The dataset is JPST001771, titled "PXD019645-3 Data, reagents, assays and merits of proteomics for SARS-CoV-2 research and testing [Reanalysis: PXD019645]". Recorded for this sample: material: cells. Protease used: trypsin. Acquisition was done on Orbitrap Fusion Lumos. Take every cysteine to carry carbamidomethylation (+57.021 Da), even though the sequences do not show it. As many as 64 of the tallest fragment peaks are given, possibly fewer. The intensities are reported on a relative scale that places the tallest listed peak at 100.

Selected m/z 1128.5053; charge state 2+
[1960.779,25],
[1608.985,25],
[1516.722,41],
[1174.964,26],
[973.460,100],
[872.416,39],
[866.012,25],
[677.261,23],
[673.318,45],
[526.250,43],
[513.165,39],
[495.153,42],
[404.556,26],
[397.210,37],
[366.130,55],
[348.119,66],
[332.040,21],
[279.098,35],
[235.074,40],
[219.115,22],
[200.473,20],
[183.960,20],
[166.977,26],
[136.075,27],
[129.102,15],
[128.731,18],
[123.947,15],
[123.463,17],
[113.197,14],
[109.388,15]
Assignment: YDSM[+15.9949]VQSLEDVTAQFESYK
Confidence: very high, 99%
Modified residues: oxidation on M4; Formula: C98H146N22O37S; Calculated mass: 2254.9940 Da; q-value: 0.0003; Residues whose order the peaks leave open: Y1-D2, V5-Q6, S7-V11, A13-Q14, S17-K19
Fragment matches:
[1960.779,25] (n/a),
[1608.985,25] (n/a),
[1516.722,41] (y13),
[1174.964,26] (n/a),
[973.460,100] (y8),
[872.416,39] (y7),
[866.012,25] (n/a),
[677.261,23] (n/a),
[673.318,45] (y5),
[526.250,43] (y4),
[513.165,39] (b4),
[495.153,42] (b4-H2O),
[404.556,26] (n/a),
[397.210,37] (y3),
[366.130,55] (b3),
[348.119,66] (b3-H2O),
[332.040,21] (n/a),
[279.098,35] (b2),
[235.074,40] (internal SM[+15.9949]),
[219.115,22] (n/a),
[200.473,20] (n/a),
[183.960,20] (n/a),
[166.977,26] (n/a),
[136.075,27] (imm(Y)),
[129.102,15] (y1-H2O),
[128.731,18] (n/a),
[123.947,15] (n/a),
[123.463,17] (n/a),
[113.197,14] (n/a),
[109.388,15] (n/a)